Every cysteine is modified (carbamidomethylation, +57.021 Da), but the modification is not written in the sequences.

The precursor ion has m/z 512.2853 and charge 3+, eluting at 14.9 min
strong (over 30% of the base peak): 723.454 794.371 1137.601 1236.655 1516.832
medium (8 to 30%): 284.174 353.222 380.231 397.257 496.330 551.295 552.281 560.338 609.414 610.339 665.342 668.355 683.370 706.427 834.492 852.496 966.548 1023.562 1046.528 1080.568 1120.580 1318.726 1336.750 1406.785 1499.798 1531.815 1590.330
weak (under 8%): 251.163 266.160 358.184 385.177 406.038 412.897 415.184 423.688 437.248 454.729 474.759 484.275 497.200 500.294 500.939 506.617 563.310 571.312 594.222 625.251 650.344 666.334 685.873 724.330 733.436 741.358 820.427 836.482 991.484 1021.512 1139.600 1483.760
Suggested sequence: QAVVGNNENLVIHK
Probability correct: 99%
Formula: C66H111N21O21
Monoisotopic mass: 1533.8263 Da
Precursor error: +5.0 ppm
Bond coverage: 11 of 13
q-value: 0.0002
Neutral mass: 1533.834 Da
Residues the ladder does not order: A2-V3, H13-K14
Fragment matches: 266.160 -> y(2)-H2O | 284.174 -> y(2) | 380.231 -> b(4)-H2O | 397.257 -> y(3) | 412.897 -> y(11)+++ | 437.248 -> b(5)-H2O | 474.759 -> y(8)-H2O++ | 496.330 -> y(4) | 506.617 -> precursor-NH3+++ | 551.295 -> b(6)-H2O | 552.281 -> b(6)-NH3 | 609.414 -> y(5) | 665.342 -> b(7)-H2O | 685.873 -> b(13)-H2O++ | 706.427 -> y(6)-NH3 | 723.454 -> y(6) | 794.371 -> b(8)-H2O | 834.492 -> y(7)-H2O | 852.496 -> y(7) | 966.548 -> y(8) | 1021.512 -> b(10)-H2O | 1080.568 -> y(9) | 1120.580 -> b(11)-H2O | 1137.601 -> y(10) | 1236.655 -> y(11) | 1318.726 -> y(12)-NH3 | 1406.785 -> y(13)

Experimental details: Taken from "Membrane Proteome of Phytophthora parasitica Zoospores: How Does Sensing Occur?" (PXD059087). Species sampled: Phytophthora nicotianae. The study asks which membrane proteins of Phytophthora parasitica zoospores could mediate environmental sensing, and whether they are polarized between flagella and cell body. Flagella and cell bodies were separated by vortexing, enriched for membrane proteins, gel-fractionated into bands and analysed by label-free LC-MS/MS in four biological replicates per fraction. Conditions of this sample: material: zoospore flagella membrane fraction; time: zoospore stage; medium: V8 liquid medium, then 2% water agar for 7 days, zoospores released in water; extract: membrane-enriched (Mem-PER), SDS-PAGE gel band in-gel tryptic digest. The digestion used trypsin. Spectra from timsTOF Pro.